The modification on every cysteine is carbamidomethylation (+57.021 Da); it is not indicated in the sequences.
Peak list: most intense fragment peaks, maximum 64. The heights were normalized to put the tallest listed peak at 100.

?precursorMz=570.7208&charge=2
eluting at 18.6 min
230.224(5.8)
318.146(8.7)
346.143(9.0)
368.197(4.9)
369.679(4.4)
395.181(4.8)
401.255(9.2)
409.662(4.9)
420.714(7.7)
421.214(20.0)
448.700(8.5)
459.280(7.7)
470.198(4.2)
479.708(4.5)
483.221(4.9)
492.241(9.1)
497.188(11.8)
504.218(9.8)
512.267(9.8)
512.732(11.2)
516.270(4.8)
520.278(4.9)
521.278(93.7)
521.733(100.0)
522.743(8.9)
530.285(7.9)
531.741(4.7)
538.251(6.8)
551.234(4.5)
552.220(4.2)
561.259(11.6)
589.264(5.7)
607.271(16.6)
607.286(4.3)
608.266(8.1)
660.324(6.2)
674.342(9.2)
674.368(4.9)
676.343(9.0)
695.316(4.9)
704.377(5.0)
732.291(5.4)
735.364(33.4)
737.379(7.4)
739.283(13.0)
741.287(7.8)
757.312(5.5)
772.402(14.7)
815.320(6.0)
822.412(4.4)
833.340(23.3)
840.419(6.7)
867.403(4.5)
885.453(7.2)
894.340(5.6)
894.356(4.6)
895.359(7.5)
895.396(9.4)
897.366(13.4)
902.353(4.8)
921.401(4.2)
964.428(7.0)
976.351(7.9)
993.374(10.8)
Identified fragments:
  833.340 y6
  993.374 y7 +C
  497.188 y7++
  551.234 b4
  492.241 y4-H3PO4
  607.271 y5-H3PO4
  735.364 y6-H3PO4
  815.320 y6-H2O
  895.396 y7-H3PO4
  976.351 y7-NH3
  521.733 prec-H3PO4++
Assignment: FCKDT(ph)FDK [firm]
Chemical formula: C47H70N11O18PS
Monoisotopic mass: 1139.4359 Da
Share of listed intensity explained: 33%
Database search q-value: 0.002
Protein: Ras-related protein Rab-34 (RAB34, Q9BZG1)
Residues: 72-79
Precursor neutral mass: 1139.427 Da

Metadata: Organism(s): Homo sapiens. Digestion was done with trypsin. Run on autoflex.